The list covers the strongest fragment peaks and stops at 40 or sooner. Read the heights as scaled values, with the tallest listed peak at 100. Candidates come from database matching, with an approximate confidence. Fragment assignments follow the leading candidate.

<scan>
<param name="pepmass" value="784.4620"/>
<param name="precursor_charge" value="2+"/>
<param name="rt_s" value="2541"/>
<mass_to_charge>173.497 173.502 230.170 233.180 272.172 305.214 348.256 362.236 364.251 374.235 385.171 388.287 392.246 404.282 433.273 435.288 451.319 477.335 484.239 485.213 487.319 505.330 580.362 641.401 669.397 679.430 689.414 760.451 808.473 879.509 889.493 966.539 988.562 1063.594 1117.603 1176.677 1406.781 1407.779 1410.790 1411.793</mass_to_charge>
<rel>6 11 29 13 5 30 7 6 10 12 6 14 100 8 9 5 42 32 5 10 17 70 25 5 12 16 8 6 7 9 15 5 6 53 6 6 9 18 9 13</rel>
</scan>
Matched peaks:
451.32,y1 +K(+304.21)
580.36,y2 +E
679.43,y3 +V
808.47,y4 +E
879.51,y5 +A
966.54,y6 +S
1063.59,y7 +P
1176.68,y8 +I
392.25,b1 +(+304.21)-S
505.33,b2 +I
689.41,b4 +PS
760.45,b5 +A
889.49,b6 +E
988.56,b7 +V
1117.60,b8 +E
487.32,b2-H2O
364.25,a1
477.34,a2
385.17,int(PSAE)
484.24,int(PSAEV)
305.21,tag ion
Leading candidate: (+304.21)-SIPSAEVEK(+304.21) (99%)
PTMs: a TMTpro tag on the N-terminus and a TMTpro tag on K9; Chemical formula: C57[13C]14H120N12[15N]4O22; Monoisotopic mass: 1566.9114 Da; Backbone bonds with an ion: 8 of 8; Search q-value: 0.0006; Protein: Sacsin (Sacs, D4A1D3); Order taken from the database: none

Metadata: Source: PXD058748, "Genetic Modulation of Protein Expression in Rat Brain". Origin (species): Rattus norvegicus. Sample details: material: whole brain. Digestion was done with trypsin. The instrument in this experiment was Orbitrap Fusion; ions were fragmented by HCD.